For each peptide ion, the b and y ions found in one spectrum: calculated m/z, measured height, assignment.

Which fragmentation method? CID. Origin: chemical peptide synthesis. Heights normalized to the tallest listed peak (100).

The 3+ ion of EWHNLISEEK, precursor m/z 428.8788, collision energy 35
246.619 [5] = y4++, 276.155 [3] = y2, 303.161 [2] = y5++, 340.661 [2] = b5++, 359.703 [1] = y6++, 397.203 [3] = b6++, 405.198 [3] = y3, 416.724 [41] = y7++, 492.230 [100] = y4, 505.241 [1] = b8++,
605.314 [5] = y5

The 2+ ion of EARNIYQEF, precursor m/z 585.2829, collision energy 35
166.086 [3] = y1, 201.087 [1] = b2, 292.661 [8] = b5++, 295.129 [15] = y2, 357.188 [4] = b3, 374.193 [2] = b6++, 423.187 [16] = y3, 438.222 [7] = b7++, 471.231 [10] = b4, 485.243 [13] = y7++,
502.743 [100] = b8++, 520.762 [15] = y8++, 699.335 [2] = y5, 747.378 [29] = b6, 813.378 [6] = y6, 875.437 [47] = b7, 969.479 [3] = y7, 1004.480 [15] = b8, 1040.516 [23] = y8

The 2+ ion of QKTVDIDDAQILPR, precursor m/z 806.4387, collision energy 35
272.172 [40] = y2, 385.256 [60] = y3, 578.304 [20] = y10++, 697.436 [80] = y6, 742.409 [40] = y13++, 812.462 [60] = y7, 927.489 [100] = y8, 1040.573 [100] = y9, 1155.600 [80] = y10, 1254.669 [20] = y11,
1355.717 [60] = y12

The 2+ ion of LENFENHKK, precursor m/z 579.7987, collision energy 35
243.134 [19] = b2, 275.208 [13] = y2, 357.177 [10] = b3, 412.267 [10] = y3, 442.698 [6] = b7++, 458.735 [100] = y7++, 504.245 [16] = b4, 506.746 [13] = b8++, 523.257 [29] = y8++, 526.310 [32] = y4,
633.288 [10] = b5, 655.352 [19] = y5, 802.421 [29] = y6, 884.390 [16] = b7, 916.464 [55] = y7, 1012.485 [61] = b8

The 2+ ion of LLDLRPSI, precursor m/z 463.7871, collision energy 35
132.102 [4] = y1, 219.134 [6] = y2, 227.175 [27] = b2, 236.648 [1] = y4++, 342.202 [7] = b3, 350.703 [2] = y6++, 354.724 [1] = b6++, 398.240 [56] = b7++, 407.245 [7] = y7++, 455.286 [45] = b4,
585.372 [6] = y5, 700.399 [100] = y6, 708.440 [3] = b6, 795.472 [56] = b7, 813.483 [10] = y7

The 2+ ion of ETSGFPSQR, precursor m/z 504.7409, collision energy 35
231.098 [1] = b2, 390.210 [5] = y3, 487.262 [100] = y4, 522.219 [5] = b5, 634.331 [3] = y5, 691.352 [2] = y6, 778.384 [6] = y7

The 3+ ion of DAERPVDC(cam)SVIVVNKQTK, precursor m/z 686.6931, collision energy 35
248.160 [5] = y2, 252.661 [3] = y4++, 285.138 [5] = b5++, 309.682 [3] = y5++, 316.114 [6] = b3, 359.216 [15] = y6++, 376.219 [5] = y3, 392.185 [9] = b7++, 408.751 [14] = y7++, 465.293 [20] = y8++,
472.215 [26] = b4, 504.314 [12] = y4, 514.827 [15] = y9++, 515.717 [27] = b9++, 558.343 [29] = y10++, 565.251 [47] = b10++, 569.268 [21] = b5, 618.357 [48] = y5, 621.793 [44] = b11++, 638.358 [71] = y11++,
668.336 [100] = b6, 671.327 [65] = b12++, 717.425 [52] = y6, 720.861 [14] = b13++, 745.406 [6] = y13++, 777.883 [17] = b14++, 783.363 [44] = b7, 793.932 [18] = y14++, 816.494 [70] = y7, 841.930 [11] = b15++,
871.983 [17] = y15++, 905.959 [30] = b16++, 929.578 [70] = y8, 936.504 [18] = y16++, 943.394 [15] = b8, 956.483 [47] = b17++, 1028.646 [8] = y9, 1030.426 [61] = b9, 1115.678 [3] = y10, 1129.494 [45] = b10,
1242.578 [14] = b11, 1275.709 [2] = y11, 1341.647 [3] = b12

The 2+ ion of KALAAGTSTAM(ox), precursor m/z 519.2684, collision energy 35
166.053 [25] = y1, 200.139 [2] = b2, 237.090 [16] = y2, 313.223 [11] = b3, 338.138 [7] = y3, 384.261 [33] = b4, 425.170 [25] = y4, 436.745 [5] = b10++, 455.298 [75] = b5, 512.319 [9] = b6,
526.218 [4] = y5, 583.239 [53] = y6, 613.367 [40] = b7, 654.276 [44] = y7, 700.399 [13] = b8, 725.313 [22] = y8, 801.446 [29] = b9, 838.398 [5] = y9, 872.484 [100] = b10, 909.435 [11] = y10

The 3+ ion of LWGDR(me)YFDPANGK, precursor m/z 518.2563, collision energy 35
243.637 [1] = y5++, 300.171 [12] = b2, 301.151 [2] = y6++, 476.737 [1] = b7++, 486.267 [11] = y5, 534.251 [4] = b8++, 598.788 [2] = y10++, 601.294 [3] = y6, 618.296 [1] = b10++, 627.299 [100] = y11++,
720.339 [21] = y12++

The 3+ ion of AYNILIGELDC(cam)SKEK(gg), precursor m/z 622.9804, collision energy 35
235.108 [5] = b2, 261.156 [2] = y1, 349.151 [6] = b3, 383.182 [1] = y5++, 390.198 [1] = y2, 440.695 [2] = y6++, 462.235 [7] = b4, 497.237 [3] = y7++, 518.293 [1] = y3, 561.758 [3] = y8++,
575.319 [7] = b5, 590.269 [45] = y9++, 605.325 [4] = y4, 646.811 [29] = y10++, 688.403 [7] = b6, 703.353 [52] = y11++, 745.424 [1] = b7, 759.895 [14] = y12++, 765.356 [2] = y5, 803.893 [1] = b14++,
816.917 [100] = y13++, 874.467 [1] = b8, 880.383 [2] = y6, 898.448 [4] = y14++

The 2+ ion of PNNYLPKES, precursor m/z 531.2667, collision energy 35
212.103 [11] = b2, 235.092 [5] = y2, 326.146 [11] = b3, 363.187 [8] = y3, 414.224 [5] = b7++, 425.719 [24] = y7++, 460.240 [100] = y4, 478.745 [63] = b8++, 482.740 [5] = y8++, 489.209 [32] = b4,
573.324 [24] = y5, 602.293 [55] = b5, 699.346 [11] = b6, 736.388 [13] = y6, 827.441 [13] = b7, 850.430 [29] = y7, 956.484 [3] = b8, 964.473 [8] = y8

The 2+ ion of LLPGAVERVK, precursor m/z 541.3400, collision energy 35
227.175 [2] = b2, 402.282 [1] = y3, 428.256 [100] = y8++, 484.798 [2] = y9++, 531.325 [5] = y4, 630.393 [1] = y5, 758.452 [1] = y7, 855.505 [9] = y8, 935.567 [3] = b9